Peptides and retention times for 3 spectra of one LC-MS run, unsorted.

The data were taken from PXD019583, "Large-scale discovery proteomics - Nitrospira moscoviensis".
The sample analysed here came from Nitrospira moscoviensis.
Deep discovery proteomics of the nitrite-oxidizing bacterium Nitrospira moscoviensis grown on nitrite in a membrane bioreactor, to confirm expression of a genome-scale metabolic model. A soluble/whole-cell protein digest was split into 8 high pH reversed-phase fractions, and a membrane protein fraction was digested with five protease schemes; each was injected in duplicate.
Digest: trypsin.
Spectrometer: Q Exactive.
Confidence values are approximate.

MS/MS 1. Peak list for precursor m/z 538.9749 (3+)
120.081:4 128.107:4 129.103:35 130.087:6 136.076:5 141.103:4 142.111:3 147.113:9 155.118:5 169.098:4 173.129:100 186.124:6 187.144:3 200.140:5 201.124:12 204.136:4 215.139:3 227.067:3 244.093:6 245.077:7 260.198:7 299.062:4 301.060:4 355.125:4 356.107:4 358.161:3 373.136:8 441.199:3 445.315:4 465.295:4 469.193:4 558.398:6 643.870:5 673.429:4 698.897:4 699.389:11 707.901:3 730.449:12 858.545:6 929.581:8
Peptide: SLQDEIAKGDIK(+57.02)LK (highly likely)
Peak labels: 173.129 (a2), 129.103 (y1-H2O), 201.124 (b2), 730.449 (y6), 699.389 (y12-NH3^2+), 147.113 (y1), 373.136 (int QDE), 929.581 (y8), 260.198 (y2), 245.077 (int DE), 244.093 (int QD), 558.398 (y4), 186.124 (int KG), 130.087 (y1-NH3), 858.545 (y7), 643.870 (y11^2+), 200.140 (int AK), 673.429 (y5), 355.125 (int QDE-H2O), 445.315 (y3), 698.897 (y12-H2O^2+), 465.295 (y8^2+), 707.901 (y12^2+), 227.067 (int DE-H2O), 358.161 (int DEI)
Retention time: 21.4 min

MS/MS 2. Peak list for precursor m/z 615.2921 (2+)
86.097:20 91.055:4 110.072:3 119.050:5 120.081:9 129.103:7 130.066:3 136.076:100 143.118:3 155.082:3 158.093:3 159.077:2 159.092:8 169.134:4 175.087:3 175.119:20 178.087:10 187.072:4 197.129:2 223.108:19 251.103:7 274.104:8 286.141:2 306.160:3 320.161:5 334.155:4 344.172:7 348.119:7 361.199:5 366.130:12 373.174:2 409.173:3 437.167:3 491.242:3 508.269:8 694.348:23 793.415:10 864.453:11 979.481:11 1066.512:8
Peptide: YSDAVWFWR (almost certain)
Peak labels: 136.076 (Y immonium), 694.348 (y4), 175.119 (y1), 223.108 (a2), 366.130 (b3), 864.453 (y6), 979.481 (y7), 793.415 (y5), 120.081 (F immonium), 508.269 (y3), 274.104 (int SDA), 159.092 (W immonium), 1066.512 (y8), 344.172 (y2-NH3), 348.119 (b3-H2O), 251.103 (b2), 361.199 (y2), 334.155 (int WF), 187.072 (int DA), 437.167 (b4), 306.160 (int WF-CO), 491.242 (y3-NH3), 158.093 (y1-NH3), 409.173 (a4), 159.077 (int DA-CO), 286.141 (int DAV), 373.174 (int SDAV)
Retention time: 33.8 min

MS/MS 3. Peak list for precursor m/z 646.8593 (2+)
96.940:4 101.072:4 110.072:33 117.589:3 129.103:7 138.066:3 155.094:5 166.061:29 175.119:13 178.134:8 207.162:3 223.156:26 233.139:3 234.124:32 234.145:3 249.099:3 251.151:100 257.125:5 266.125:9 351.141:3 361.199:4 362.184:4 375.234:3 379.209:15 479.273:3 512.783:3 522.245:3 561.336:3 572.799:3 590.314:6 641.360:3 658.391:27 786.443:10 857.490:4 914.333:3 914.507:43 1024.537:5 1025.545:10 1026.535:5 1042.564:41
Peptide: LHQGAQPSVTVR (almost certain)
Peak labels: 251.151 (b2), 914.507 (y9), 1042.564 (y10), 110.072 (H immonium), 658.391 (y6), 223.156 (a2), 379.209 (b3), 175.119 (y1), 1025.545 (y10-NH3), 786.443 (y7), 266.125 (int HQ), 590.314 (y11^2+), 257.125 (int QGA), 101.072 (Q immonium), 857.490 (y8), 361.199 (b3-H2O), 362.184 (b3-NH3), 375.234 (y3), 233.139 (b2-H2O), 561.336 (y5), 512.783 (y10-H2O^2+), 641.360 (y6-NH3)
Retention time: 9.6 min